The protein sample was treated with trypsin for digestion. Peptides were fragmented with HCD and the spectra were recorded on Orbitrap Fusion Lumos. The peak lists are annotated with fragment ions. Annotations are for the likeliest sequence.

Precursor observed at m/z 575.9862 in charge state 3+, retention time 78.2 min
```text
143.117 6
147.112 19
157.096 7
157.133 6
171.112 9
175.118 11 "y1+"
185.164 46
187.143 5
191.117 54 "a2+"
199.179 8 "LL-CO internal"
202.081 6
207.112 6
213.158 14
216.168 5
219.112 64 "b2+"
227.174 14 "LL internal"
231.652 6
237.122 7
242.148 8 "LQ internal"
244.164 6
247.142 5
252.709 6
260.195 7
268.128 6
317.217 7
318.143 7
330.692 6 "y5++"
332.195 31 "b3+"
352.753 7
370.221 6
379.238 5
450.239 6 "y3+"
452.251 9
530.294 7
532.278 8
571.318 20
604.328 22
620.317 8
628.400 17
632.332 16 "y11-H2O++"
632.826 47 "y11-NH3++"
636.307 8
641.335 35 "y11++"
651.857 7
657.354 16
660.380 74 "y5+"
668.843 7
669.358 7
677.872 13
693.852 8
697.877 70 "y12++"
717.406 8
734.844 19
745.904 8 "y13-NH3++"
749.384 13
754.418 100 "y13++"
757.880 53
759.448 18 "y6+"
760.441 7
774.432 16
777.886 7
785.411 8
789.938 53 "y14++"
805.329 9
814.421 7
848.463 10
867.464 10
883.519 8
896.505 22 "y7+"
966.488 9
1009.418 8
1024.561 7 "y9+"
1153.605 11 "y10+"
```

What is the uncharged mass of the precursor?
First m/z − 1.00728, then × 3: 1724.937 Da.

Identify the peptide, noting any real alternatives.
FALLQEGAHVPLQFR (99%)